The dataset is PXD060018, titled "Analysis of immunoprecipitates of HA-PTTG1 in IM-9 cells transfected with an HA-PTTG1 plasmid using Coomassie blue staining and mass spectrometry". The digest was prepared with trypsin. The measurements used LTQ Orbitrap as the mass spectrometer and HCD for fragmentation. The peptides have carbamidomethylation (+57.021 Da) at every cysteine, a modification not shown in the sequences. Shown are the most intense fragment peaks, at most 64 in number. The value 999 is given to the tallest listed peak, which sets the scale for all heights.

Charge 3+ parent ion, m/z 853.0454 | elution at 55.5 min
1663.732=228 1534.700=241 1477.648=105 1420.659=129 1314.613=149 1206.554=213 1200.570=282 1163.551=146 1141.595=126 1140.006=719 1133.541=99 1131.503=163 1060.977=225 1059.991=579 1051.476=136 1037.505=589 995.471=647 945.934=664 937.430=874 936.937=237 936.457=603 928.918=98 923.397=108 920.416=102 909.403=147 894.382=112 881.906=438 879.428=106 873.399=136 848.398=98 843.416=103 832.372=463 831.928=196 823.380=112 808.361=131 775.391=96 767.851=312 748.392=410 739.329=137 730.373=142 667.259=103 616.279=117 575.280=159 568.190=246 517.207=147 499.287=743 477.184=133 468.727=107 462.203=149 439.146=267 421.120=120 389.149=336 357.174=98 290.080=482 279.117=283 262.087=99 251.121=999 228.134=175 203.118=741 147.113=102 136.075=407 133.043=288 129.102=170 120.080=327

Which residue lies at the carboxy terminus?
K = lysine.

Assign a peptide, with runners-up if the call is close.
FMCEVQVEGYNYTGMGNSTNKK - 99%

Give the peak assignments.
y1 147.113, y7 748.392, y8 879.428, y9 936.457, y9++ 468.727, y10 1037.505, y11 1200.570, y12 1314.613, y14 1534.700, y14++ 767.851, y15 1663.732, y15++ 832.372, y16++ 881.906, y17++ 945.934, y18++ 995.471, y19++ 1059.991, y20++ 1140.006, b2 279.117, b3 439.146, b4 568.190, b5 667.259, b7 894.382, y1-H2O 129.102, y16-NH3++ 873.399, y17-H2O++ 936.937, y17-NH3++ 937.430, y19-NH3++ 1051.476, y20-NH3++ 1131.503, a2 251.121, int. VQ 228.134, int. CE-CO 262.087, int. CE 290.080, int. EVQ 357.174, int. CEV 389.149, int. MCE 421.120, int. CEVQ 517.207, imm. F 120.080, imm. C(cam) 133.043, imm. Y 136.075

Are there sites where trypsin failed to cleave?
1; cleavage was missed after K21.